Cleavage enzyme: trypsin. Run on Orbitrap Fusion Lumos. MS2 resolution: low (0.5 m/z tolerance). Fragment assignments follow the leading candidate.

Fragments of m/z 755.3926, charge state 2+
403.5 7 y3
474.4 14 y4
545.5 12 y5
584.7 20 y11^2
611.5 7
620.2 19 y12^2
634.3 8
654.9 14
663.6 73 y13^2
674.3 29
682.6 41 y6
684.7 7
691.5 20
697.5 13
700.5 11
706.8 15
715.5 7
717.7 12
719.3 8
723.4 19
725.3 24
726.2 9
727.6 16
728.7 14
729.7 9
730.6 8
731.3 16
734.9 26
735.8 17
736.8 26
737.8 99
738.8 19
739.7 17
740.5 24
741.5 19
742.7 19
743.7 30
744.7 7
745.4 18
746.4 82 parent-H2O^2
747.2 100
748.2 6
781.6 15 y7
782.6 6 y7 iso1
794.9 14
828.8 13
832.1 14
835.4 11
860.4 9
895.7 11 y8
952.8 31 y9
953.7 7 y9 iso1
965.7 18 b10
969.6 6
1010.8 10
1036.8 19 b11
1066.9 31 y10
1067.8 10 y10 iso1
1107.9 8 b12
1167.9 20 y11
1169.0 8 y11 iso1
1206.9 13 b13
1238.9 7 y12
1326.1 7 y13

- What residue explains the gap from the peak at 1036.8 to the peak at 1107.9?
  Gap 71.1: alanine (A), residue mass 71.0.

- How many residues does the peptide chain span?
  15 amino acid residues.

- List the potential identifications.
  ALSATNGNVHAAVER [99%]